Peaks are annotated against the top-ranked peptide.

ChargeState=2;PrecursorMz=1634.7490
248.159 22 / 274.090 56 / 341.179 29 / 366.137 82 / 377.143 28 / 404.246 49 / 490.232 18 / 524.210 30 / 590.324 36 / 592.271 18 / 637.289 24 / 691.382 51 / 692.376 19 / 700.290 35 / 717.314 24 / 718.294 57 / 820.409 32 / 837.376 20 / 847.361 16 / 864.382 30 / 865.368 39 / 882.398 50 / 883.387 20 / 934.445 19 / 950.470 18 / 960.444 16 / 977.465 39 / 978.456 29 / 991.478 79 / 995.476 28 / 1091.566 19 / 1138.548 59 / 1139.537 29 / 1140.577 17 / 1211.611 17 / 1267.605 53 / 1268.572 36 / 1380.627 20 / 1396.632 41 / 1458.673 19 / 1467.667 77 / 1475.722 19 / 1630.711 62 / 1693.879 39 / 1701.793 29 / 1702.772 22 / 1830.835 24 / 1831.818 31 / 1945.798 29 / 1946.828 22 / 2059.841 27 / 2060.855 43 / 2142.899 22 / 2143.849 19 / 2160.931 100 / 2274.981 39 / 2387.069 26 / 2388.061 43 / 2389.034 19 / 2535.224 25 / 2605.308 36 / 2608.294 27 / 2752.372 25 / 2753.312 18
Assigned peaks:
* 248.159 = y2
* 404.246 = y4
* 590.324 = y5
* 691.382 = y6
* 820.409 = y7
* 934.445 = y8
* 991.478 = y9
* 1138.548 = y10
* 1267.605 = y11
* 1396.632 = y12
* 1467.667 = y13
* 1630.711 = y14
* 1701.793 = y15
* 1830.835 = y16
* 1945.798 = y17
* 2059.841 = y18
* 2160.931 = y19
* 2387.069 = y21
* 882.398 = b8
* 995.476 = b9
* 2142.899 = y19-H2O
* 341.179 = b4-H2O
* 717.314 = b7-H2O
* 718.294 = b7-NH3
* 864.382 = b8-H2O
* 865.368 = b8-NH3
* 977.465 = b9-H2O
* 978.456 = b9-NH3
* 377.143 = internal FDN
* 524.210 = internal FDNF
* 2060.855 = y18 isotope
* 2388.061 = y21 isotope
Peptide call: SGTIFDNFLITNDEAYAEEFGNETWGVTK
Confidence in the match: 99%
Elemental formula: C147H210N34O51; Theoretical neutral mass: 3267.4884 Da; Error: -1.5 ppm; Matched intensity: 61%; Bond coverage: 19 of 28; Observed mass: 3267.483 Da

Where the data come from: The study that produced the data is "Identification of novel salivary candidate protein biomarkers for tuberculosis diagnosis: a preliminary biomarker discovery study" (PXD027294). In terms of species, the sample is from Homo sapiens. The sample: material: saliva. Protease for the digest: trypsin. Acquisition: HCD on Q Exactive.